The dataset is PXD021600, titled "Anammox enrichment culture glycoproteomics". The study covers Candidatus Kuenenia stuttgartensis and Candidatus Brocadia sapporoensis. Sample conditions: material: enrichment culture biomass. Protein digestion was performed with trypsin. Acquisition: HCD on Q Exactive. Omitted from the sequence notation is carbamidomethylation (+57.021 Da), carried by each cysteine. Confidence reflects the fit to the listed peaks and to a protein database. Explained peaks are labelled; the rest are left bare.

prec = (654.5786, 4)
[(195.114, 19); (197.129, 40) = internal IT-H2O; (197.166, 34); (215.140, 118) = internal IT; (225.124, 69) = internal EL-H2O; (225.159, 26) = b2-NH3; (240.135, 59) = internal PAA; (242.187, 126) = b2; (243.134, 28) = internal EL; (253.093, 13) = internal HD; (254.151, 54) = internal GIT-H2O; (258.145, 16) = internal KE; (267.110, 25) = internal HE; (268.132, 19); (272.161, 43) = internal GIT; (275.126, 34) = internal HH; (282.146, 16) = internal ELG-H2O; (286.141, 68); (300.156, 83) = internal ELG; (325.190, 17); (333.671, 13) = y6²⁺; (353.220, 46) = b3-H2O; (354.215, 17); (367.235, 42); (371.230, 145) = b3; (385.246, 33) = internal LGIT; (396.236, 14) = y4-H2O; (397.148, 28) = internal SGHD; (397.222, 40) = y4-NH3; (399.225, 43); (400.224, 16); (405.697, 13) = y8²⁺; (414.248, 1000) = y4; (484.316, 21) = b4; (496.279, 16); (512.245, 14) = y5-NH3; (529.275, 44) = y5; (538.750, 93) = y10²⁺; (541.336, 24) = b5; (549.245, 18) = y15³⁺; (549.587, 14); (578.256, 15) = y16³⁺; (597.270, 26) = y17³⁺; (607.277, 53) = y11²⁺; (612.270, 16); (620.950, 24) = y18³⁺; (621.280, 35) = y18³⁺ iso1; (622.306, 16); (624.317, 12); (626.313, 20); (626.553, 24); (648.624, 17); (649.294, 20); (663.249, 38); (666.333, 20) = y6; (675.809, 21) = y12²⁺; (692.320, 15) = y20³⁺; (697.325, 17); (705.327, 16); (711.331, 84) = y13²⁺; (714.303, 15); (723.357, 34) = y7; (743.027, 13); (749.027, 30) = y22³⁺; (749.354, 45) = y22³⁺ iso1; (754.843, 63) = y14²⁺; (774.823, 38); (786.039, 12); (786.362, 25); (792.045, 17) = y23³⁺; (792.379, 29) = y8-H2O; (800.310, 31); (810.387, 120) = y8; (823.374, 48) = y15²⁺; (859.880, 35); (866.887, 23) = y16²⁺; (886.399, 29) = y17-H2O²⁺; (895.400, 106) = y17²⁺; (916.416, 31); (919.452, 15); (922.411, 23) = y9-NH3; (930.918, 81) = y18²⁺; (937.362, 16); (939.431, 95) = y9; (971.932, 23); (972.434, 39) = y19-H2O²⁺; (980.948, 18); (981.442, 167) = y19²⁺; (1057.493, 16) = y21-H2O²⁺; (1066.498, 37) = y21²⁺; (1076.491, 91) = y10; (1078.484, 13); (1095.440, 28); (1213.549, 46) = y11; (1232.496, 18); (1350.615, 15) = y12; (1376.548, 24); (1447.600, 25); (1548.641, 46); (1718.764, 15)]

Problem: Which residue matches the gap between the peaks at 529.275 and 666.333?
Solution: Observed 137.058, residue mass 137.059, matched to histidine (H).

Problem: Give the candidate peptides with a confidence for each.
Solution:
1. LKELGITAGSHSAHHHESGHDPAAR (99%)

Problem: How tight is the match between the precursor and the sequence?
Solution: A theoretical m/z of 654.5760 puts the error at +4.0 ppm.